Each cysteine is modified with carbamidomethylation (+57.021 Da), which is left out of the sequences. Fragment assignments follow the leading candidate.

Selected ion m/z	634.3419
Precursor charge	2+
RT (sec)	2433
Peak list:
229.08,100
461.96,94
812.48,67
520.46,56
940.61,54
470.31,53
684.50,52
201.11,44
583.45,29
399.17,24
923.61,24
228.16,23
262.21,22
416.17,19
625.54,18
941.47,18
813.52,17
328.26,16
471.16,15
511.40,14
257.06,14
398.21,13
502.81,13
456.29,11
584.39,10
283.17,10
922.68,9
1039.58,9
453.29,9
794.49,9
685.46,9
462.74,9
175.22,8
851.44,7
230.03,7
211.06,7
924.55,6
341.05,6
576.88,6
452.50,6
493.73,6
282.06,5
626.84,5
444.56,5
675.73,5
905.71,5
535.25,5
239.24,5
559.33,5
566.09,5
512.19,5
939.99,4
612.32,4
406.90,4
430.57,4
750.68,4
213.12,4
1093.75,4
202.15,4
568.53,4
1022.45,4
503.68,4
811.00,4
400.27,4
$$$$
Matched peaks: 175.22 -> y1 +R, 262.21 -> y2 +S, 399.17 -> y3 +H, 470.31 -> y4 +A, 583.45 -> y5 +L, 684.50 -> y6 +T, 812.48 -> y7 +Q, 406.90 -> y7 2+, 940.61 -> y8 +Q, 1039.58 -> y9 +V, 520.46 -> y9 2+, 576.88 -> y10 2+ +L, 229.08 -> b2 +DL, 328.26 -> b3 +V, 456.29 -> b4 +Q, 584.39 -> b5 +Q, 685.46 -> b6 +T, 1093.75 -> b10, 453.29 -> y4-NH3, 794.49 -> y7-H2O, 923.61 -> y8-NH3, 461.96 -> y8-H2O 2+, 511.40 -> y9-H2O 2+, 851.44 -> b8-H2O, 201.11 -> a2, 625.54 -> prec-H2O 2+, 400.27 -> y3 isotope, 471.16 -> y4 isotope, 813.52 -> y7 isotope, 924.55 -> y8-NH3 isotope, 941.47 -> y8 isotope
Peptide call: DLVQQTLAHSR
Confidence in the match: 99%
Not ruled out: n/a
Modified residues: none
Cleavages seen: 10 of 10
Protein: Formylmethanofuran dehydrogenase subunit A (Mext_1826, A0ABF7PFH0)
Location: 161-171
Protein's organism: Methylorubrum extorquens
Observed mass: 1266.669 Da
Order not shown by the fragments: none

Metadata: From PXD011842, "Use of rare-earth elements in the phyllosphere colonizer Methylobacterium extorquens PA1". Source organism: Methylorubrum extorquens PA1. Sample conditions: strain: PA1; material: bacterial cells. Proteins were proteolysed with trypsin. Which instrument and fragmentation? Orbitrap Fusion and HCD. Expect fragment mass errors of up to 0.5 m/z.